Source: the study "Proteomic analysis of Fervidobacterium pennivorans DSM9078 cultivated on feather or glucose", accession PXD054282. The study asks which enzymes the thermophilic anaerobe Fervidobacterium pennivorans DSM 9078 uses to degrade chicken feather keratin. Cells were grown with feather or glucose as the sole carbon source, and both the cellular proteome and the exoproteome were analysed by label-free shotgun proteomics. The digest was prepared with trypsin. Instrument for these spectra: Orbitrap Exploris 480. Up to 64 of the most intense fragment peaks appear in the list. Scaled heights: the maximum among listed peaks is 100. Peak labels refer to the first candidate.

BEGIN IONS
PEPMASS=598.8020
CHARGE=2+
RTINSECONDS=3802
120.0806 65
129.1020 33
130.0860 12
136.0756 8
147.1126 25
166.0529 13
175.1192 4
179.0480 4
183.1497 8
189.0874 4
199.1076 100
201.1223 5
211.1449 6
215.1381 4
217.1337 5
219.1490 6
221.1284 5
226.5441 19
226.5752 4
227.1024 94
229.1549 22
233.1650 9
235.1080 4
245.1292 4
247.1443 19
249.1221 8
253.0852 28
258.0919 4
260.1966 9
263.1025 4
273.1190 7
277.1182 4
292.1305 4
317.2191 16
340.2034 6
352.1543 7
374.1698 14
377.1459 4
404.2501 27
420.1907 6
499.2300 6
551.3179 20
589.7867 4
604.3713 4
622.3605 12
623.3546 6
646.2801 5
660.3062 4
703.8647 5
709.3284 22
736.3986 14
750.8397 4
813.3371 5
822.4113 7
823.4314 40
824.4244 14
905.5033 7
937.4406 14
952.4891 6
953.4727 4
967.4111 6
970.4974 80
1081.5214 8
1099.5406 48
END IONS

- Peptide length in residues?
  The peptide has 11 residues.

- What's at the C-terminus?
  Lysine, written K.

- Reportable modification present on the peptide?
  None.

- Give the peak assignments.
  147.1126 y1
260.1966 y2
317.2191 y3
404.2501 y4
551.3179 y5
622.3605 y6
736.3986 y7
823.4314 y8
970.4974 y9
1099.5406 y10
227.1024 b2
374.1698 b3
646.2801 b6
129.1020 y1-H2O
130.0860 y1-NH3
952.4891 y9-H2O
953.4727 y9-NH3
1081.5214 y10-H2O
199.1076 a2
235.1080 internal FS
249.1221 internal EF-CO
273.1190 internal SNA
277.1182 internal EF
292.1305 internal FSG
420.1907 internal FSNA
120.0806 F immonium

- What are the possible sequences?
  PEFSNAFSGLK (0.99)

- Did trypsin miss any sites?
  Zero.

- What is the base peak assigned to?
  m/z 199.1076 is due to a2, that is, the first 2 residues (PE), charge 1+, minus CO.

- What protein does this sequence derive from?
  Rubrerythrin (Ferpe_0488, H9UAT3), residues 2 to 12.